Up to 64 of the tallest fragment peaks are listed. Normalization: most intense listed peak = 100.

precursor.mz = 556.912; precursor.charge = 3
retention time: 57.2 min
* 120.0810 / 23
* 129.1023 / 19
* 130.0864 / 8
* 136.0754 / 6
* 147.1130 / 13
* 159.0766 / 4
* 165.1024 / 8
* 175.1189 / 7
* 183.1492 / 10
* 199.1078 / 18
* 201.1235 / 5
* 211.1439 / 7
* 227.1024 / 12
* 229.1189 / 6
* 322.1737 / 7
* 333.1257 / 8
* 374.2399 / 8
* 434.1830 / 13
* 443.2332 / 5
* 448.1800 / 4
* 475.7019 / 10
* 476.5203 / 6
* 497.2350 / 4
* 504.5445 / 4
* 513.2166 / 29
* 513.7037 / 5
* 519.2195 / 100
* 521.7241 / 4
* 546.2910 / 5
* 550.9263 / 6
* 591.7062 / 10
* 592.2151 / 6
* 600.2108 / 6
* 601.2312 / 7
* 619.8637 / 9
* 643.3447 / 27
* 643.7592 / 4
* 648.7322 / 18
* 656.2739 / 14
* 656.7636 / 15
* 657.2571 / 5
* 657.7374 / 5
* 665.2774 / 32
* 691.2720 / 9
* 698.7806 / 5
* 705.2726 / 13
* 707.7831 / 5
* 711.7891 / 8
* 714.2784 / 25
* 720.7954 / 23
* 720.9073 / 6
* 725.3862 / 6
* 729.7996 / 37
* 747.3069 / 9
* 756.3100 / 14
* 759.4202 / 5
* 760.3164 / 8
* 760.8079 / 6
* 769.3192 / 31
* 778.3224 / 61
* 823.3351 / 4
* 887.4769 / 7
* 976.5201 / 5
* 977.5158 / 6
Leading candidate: LPEGTEMVMPGDNLK plus a calcium ion in place of two protons (+37.947 Da), site not determined
Confidence: highly likely, 90%
Also possible: none found
Neutral mass: 1667.714 Da
Assignments: 129.1023 is y1-H2O | 130.0864 is y1-NH3 | 147.1130 is y1 | 183.1492 is a2 | 211.1439 is b2 | 322.1737 is y6 2+ | 374.2399 is y3 | 497.2350 is PGDNL internal | 519.2195 is y14 3+ | 546.2910 is y5 | 643.3447 is y6 | 656.2739 is y12-H2O 2+ | 656.7636 is y12-NH3 2+ | 665.2774 is y12 2+ | 720.7954 is y13-H2O 2+ | 729.7996 is y13 2+ | 769.3192 is y14-H2O 2+ | 778.3224 is y14 2+

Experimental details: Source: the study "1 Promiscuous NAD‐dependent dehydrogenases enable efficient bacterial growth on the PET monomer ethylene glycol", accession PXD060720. Taxon: Paracoccus denitrificans SD1. Cell pellets lysed in detergent with heat and sonication, reduced (TCEP), alkylated (iodoacetamide), SP3 cleanup and tryptic digest, C18 desalting; nanoLC C18 reversed-phase, Orbitrap, data-independent acquisition. Recorded for this sample: material: cells. Proteins were cut into peptides with trypsin. Note that the data were acquired on Orbitrap Exploris 480 with HCD fragmentation.